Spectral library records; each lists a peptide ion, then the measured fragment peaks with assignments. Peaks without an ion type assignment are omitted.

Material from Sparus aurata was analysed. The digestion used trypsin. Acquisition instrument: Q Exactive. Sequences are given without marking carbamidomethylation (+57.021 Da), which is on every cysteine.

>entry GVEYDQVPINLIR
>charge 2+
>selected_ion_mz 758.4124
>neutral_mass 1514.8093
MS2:
129.102, 35 (a2); 157.097, 24 (b2); 175.119, 10 (y1); 286.139, 20 (b3); 515.325, 9 (y4); 725.466, 100 (y6); 824.531, 8 (y7); 952.593, 20 (y8); 1067.616, 11 (y9); 1230.678, 13 (y10)
END
Match probability: 0.99

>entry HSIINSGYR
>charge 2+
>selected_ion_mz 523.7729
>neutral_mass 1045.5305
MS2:
86.097, 25 (imm. L/I); 110.071, 100 (imm. H); 136.075, 5 (imm. Y); 158.092, 3 (y1-NH3); 175.119, 8 (y1); 197.103, 6 (a2); 207.087, 3 (b2-H2O); 225.098, 27 (b2); 338.181, 5 (b3); 482.236, 2 (y4);
514.766, 15 (prec-H2O++); 579.251, 3 (y5-NH3); 596.277, 7 (y5); 709.360, 12 (b7); 822.444, 13 (y7); 909.477, 15 (y8)
END
Match probability: 0.99

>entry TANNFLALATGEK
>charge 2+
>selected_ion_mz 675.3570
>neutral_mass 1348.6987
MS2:
129.102, 25 (y1-H2O); 145.097, 50 (a2); 173.092, 40 (b2); 229.093, 29 (internal NN); 333.176, 25 (y3); 434.223, 66 (y4); 505.261, 61 (y5); 618.342, 30 (y6); 689.382, 91 (y7); 802.462, 100 (y8);
949.534, 30 (y9)
END
Match probability: 0.99

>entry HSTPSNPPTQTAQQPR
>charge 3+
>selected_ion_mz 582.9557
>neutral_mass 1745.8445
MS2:
175.120, 23 (y1); 225.099, 39 (b2); 272.173, 37 (y2); 308.136, 24 (b3-H2O); 562.299, 80 (y10++); 599.328, 33 (y5); 606.264, 48 (b6-H2O); 624.275, 100 (b6); 700.373, 47 (y6); 828.437, 35 (y7);
911.475, 20 (y8-H2O); 929.483, 38 (y8); 1008.523, 32 (y9-H2O); 1026.534, 59 (y9)
END
Match probability: 0.99